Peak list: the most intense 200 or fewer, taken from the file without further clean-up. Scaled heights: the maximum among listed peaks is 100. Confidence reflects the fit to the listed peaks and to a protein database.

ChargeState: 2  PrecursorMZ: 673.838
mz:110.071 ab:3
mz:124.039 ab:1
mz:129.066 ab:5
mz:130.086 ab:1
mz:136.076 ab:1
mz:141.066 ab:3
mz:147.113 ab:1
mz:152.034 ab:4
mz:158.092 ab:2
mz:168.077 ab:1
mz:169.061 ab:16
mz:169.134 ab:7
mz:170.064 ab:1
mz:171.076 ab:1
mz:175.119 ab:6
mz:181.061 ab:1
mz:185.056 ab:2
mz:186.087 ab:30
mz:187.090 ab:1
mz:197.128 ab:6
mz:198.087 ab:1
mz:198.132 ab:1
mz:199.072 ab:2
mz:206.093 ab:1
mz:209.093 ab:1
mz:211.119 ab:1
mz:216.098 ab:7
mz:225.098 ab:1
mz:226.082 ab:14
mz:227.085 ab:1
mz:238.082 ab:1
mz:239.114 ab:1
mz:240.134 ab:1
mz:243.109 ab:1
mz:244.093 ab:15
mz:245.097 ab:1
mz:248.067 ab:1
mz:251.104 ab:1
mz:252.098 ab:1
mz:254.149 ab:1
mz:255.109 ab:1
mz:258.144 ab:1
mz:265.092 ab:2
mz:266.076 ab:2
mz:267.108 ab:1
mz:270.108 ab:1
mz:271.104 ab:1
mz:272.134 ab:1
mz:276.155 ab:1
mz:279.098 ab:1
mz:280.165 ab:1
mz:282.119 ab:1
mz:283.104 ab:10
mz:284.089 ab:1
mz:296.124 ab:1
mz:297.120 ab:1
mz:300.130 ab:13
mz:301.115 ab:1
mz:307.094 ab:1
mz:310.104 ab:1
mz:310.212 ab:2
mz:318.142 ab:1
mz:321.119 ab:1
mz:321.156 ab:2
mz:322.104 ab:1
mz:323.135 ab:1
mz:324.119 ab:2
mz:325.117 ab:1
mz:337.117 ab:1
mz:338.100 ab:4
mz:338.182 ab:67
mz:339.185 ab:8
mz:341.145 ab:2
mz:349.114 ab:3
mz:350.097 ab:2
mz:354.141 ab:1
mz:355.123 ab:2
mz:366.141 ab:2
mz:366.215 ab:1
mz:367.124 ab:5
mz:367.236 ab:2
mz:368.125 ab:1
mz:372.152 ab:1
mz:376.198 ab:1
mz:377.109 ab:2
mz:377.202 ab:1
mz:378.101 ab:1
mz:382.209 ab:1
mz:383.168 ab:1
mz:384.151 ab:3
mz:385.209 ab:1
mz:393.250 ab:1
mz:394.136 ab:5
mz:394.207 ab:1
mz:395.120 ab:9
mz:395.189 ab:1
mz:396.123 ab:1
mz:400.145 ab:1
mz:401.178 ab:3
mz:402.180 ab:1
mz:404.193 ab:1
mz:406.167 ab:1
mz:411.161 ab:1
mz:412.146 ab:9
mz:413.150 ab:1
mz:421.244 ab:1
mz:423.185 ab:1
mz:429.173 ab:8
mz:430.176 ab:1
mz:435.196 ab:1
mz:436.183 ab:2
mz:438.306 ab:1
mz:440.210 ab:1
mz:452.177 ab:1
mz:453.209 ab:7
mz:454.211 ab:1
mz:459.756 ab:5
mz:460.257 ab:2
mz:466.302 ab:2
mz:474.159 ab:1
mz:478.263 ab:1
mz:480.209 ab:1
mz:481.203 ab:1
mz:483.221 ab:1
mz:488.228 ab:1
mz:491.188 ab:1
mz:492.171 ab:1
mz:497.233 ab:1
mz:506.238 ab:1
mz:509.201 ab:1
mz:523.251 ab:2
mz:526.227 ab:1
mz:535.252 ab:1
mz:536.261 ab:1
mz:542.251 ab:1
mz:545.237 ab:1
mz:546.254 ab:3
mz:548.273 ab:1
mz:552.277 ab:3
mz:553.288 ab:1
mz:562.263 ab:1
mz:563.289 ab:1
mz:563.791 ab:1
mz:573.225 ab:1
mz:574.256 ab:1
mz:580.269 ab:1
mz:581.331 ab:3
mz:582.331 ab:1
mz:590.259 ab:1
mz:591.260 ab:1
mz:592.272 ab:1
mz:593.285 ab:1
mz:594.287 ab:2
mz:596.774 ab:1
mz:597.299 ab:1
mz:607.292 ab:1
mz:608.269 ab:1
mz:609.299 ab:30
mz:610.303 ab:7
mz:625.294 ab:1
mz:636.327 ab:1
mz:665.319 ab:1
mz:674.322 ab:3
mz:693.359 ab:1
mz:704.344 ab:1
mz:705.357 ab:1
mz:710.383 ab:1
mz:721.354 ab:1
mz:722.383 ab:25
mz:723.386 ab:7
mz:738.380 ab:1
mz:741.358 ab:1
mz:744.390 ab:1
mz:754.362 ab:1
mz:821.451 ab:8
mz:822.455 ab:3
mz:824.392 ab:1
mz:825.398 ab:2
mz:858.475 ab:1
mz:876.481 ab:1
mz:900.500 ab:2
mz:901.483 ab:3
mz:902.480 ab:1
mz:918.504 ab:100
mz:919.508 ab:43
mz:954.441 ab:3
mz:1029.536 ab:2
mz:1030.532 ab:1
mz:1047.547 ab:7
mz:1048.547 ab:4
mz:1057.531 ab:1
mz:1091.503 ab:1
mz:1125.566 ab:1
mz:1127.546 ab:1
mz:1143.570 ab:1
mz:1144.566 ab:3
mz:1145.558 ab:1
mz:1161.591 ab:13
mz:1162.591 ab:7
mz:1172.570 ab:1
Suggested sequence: GQNEPVLGVDYR
Conf.: 99%
Calculated mass: 1345.6626 Da
Share of listed intensity explained: 79%
Cleavages seen: 10 of 11
Neutral mass: 1345.661 Da
Order taken from the database: G1-Q2
Peak identities: y1 at 175.119, y2 at 338.182, y3 at 453.209, y4 at 552.277, y5 at 609.299, y6 at 722.383, y7 at 821.451, y8 at 918.504, y8++ at 459.756, y9 at 1047.547, y10 at 1161.591, b2 at 186.087, b3 at 300.130, b4 at 429.173, b5 at 526.227, b6 at 625.294, b7 at 738.380, y2-NH3 at 321.156, y3-H2O at 435.196, y3-NH3 at 436.183, y4-NH3 at 535.252, y5-NH3 at 592.272, y6-NH3 at 705.357, y8-H2O at 900.500, y8-NH3 at 901.483, y9-H2O at 1029.536, y10-H2O at 1143.570, y10-NH3 at 1144.566, y11-H2O++ at 636.327, b2-H2O at 168.077, b2-NH3 at 169.061, b3-H2O at 282.119, b3-NH3 at 283.104, b4-H2O at 411.161, b4-NH3 at 412.146, b5-NH3 at 509.201, b6-NH3 at 608.269, b7-NH3 at 721.354, a2 at 158.092, a3 at 272.134, a4 at 401.178, a6 at 597.299, a7 at 710.383, precursor-NH3++ at 665.319, int(PV-CO) at 169.134, int(PV) at 197.128, int(NE-CO) at 216.098, int(NE-H2O) at 226.082, int(QN) at 243.109, int(NE) at 244.093, int(DY-CO) at 251.104, int(DY) at 279.098, int(PVL) at 310.212, int(NEP-H2O) at 323.135, int(NEP) at 341.145, int(QNE-H2O) at 354.141, int(PVLG) at 367.236, int(QNE) at 372.152, int(LGVD) at 385.209, int(PVLGV) at 466.302, int(PVLGVD) at 581.331, immonium Y at 136.076, b2-NH3 M+1 at 170.064, b2 M+1 at 187.090, int(PV) M+1 at 198.132, int(NE-H2O) M+1 at 227.085, int(NE) M+1 at 245.097, y2 M+1 at 339.185, a4 M+1 at 402.180, b4-NH3 M+1 at 413.150, b4 M+1 at 430.176, y3 M+1 at 454.211, y8++ M+1 at 460.257, int(PVLGVD) M+1 at 582.331, y5 M+1 at 610.303, y6 M+1 at 723.386, y7 M+1 at 822.455, y8-NH3 M+1 at 902.480, y8 M+1 at 919.508, y9-H2O M+1 at 1030.532, y9 M+1 at 1048.547, y10 M+1 at 1162.591

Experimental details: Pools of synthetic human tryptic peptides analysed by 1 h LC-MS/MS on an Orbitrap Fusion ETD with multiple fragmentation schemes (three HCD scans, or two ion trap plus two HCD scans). Conditions of this sample: run type: standard. Which fragmentation method? HCD. The peptides are synthetic standards.